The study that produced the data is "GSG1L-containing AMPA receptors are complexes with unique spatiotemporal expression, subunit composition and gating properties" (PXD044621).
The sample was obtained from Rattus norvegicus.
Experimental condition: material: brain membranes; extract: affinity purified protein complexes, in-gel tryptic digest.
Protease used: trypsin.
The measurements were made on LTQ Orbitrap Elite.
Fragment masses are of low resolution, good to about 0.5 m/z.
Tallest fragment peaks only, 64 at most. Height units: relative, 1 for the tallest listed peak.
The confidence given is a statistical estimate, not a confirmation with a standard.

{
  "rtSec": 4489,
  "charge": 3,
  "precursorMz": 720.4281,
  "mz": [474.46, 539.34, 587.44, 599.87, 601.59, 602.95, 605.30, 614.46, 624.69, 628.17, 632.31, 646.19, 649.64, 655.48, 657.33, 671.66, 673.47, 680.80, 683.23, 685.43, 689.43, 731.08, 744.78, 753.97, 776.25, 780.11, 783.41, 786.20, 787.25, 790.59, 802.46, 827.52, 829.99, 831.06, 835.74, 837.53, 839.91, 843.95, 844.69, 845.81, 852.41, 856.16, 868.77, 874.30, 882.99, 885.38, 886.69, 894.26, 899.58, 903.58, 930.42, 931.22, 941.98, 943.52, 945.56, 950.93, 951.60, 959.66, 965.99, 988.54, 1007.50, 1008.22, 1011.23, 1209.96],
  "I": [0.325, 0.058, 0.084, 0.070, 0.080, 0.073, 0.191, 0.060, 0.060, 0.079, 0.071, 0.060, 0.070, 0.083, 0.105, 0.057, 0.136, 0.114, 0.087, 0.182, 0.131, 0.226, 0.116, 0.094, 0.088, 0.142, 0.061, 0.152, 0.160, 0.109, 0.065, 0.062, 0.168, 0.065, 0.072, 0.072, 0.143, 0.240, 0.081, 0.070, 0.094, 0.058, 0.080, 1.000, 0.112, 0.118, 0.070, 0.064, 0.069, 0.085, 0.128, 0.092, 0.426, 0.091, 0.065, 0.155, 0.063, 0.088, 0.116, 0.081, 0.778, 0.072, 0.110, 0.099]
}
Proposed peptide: ELGLPEGSPAPGLLQLLTLIK (0.90)
Mods: none; Molecular formula: C100H171N23O29; Explained intensity: 45%; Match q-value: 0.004; Protein match: Modulator of apoptosis 1 (Moap1, Q5BJV6); Location: 312-332; Precursor neutral mass: 2158.262 Da; Residues the ladder does not order: E1-G3, P5-S8, P9-A10, P11-L16
Labelled peaks: 474.46: y4; 587.44: y5; 605.30: y11++; 689.43: y13++; 874.30: y17++; 930.42: y18++; 783.41: b8; 951.60: b10; 787.25: b16++; 843.95: b17++; 894.26: b18++; 1007.50: b20++; 657.33: b14-H2O++; 852.41: a9; 941.98: y8 or b19-H2O++